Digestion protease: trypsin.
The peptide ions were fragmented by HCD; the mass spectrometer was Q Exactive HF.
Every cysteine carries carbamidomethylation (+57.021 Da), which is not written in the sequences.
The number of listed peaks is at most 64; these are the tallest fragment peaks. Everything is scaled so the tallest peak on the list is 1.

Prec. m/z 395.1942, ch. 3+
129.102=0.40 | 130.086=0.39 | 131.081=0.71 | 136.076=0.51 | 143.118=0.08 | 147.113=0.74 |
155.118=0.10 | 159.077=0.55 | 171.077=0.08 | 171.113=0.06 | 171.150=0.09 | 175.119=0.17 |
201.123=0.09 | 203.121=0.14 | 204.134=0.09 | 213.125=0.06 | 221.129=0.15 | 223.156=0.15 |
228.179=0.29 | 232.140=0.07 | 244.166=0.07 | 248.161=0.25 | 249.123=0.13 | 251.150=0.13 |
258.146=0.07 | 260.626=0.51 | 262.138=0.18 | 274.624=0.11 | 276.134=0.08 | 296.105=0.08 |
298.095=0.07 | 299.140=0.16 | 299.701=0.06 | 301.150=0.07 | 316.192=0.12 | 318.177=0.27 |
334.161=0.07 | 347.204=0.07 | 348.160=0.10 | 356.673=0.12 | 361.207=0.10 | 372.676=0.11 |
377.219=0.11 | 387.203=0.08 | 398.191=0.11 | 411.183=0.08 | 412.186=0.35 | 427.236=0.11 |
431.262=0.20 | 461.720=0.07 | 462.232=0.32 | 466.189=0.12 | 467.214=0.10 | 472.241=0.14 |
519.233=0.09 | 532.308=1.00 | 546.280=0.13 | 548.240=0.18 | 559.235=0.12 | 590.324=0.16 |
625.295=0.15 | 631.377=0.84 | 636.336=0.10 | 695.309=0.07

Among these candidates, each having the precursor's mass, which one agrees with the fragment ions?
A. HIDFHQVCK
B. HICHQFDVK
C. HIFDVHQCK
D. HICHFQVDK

Answer: D

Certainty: 99%
Annotation: {"147.11": "y1", "262.14": "y2", "361.21": "y3", "636.34": "y5", "387.20": "y6++", "467.21": "y7++", "251.15": "b2", "411.18": "b3", "548.24": "b4", "274.62": "b4++", "695.31": "b5", "348.16": "b5++", "412.19": "b6++", "461.72": "b7++", "519.23": "b8++", "129.10": "y1-H2O", "130.09": "y1-NH3", "472.24": "y4-NH3", "223.16": "a2"}
Probably co-isolated: SIGTLGNK, charge 2, m/z 395.23; its peaks: b2 201.12, b3 258.15, y3 318.18, y4 431.26, y5 532.31